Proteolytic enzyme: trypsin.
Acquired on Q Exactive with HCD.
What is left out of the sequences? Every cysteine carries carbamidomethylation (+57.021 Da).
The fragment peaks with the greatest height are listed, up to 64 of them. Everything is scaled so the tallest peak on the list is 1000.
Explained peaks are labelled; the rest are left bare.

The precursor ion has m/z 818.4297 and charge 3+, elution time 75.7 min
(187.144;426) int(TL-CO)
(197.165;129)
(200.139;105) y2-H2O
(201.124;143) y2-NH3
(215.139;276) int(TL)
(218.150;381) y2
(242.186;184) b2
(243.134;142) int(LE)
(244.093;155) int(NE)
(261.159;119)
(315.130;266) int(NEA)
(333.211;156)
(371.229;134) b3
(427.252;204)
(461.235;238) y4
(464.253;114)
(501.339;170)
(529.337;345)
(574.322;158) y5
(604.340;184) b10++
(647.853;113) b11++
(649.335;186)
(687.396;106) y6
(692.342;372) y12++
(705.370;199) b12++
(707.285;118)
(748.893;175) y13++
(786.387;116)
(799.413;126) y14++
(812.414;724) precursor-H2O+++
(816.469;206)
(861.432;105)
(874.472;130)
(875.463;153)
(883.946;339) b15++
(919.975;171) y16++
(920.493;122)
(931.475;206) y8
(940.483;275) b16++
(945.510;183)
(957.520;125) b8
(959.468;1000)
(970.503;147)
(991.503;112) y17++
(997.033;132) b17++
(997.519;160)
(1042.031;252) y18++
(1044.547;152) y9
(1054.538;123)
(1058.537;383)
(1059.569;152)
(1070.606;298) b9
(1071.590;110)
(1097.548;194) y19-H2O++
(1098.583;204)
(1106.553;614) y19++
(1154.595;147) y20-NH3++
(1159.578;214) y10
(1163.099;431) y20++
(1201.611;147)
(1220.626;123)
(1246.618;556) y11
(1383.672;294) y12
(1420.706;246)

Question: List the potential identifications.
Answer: KLETE[+14.0157]LQTLHSDLDELLNEAK (strong, 90%)